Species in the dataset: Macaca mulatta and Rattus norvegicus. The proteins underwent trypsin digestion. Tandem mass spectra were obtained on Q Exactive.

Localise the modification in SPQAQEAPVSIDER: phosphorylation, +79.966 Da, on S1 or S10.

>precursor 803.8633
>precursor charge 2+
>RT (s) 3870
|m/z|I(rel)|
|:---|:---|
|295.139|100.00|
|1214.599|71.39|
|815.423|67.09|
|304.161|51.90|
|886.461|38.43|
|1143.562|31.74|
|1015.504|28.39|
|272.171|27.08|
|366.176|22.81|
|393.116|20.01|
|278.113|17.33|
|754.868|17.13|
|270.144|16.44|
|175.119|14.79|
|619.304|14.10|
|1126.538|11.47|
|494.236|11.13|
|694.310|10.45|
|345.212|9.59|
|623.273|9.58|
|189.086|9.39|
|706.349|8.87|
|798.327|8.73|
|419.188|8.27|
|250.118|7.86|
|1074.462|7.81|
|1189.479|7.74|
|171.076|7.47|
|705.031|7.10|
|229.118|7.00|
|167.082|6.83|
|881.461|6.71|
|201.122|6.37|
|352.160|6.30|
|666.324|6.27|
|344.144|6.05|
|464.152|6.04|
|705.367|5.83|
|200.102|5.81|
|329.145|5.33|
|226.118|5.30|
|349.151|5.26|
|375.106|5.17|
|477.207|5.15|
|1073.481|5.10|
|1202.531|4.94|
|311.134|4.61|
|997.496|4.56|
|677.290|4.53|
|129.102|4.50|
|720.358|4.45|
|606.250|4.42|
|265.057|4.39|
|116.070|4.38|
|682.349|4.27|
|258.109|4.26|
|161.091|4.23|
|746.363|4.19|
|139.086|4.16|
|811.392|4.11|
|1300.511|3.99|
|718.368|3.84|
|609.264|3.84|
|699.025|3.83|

Fits S1, not S10: y7 at 815.423, y8 at 886.461 and y11 at 1214.599. The site turns out to be S1: S[+79.9663]PQAQEAPVSIDER.

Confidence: 0.99
Annotated peaks:
- 295.14: b3-H3PO4
- 1214.60: y11
- 815.42: y7
- 304.16: y2
- 886.46: y8
- 1143.56: y10
- 1015.50: y9
- 366.18: b4-H3PO4
- 393.12: b3
- 754.87: precursor-H3PO4²⁺
- 175.12: y1
- 619.30: y5
- 1126.54: y10-NH3
- 494.24: b5-H3PO4
- 694.31: b7-H3PO4
- 623.27: b6-H3PO4
- 419.19: y3
- 229.12: int(ID)
- 167.08: b2-H3PO4
- 201.12: int(SI)
- 464.15: b4
- 200.10: int(QA)
- 329.15: int(AQE)
- 226.12: int(PQ)
- 375.11: b3-H2O
- 311.13: int(AQE-H2O)
- 997.50: y9-H2O
- 720.36: y13²⁺
- 265.06: b2
- 258.11: int(QE)
- 718.37: y6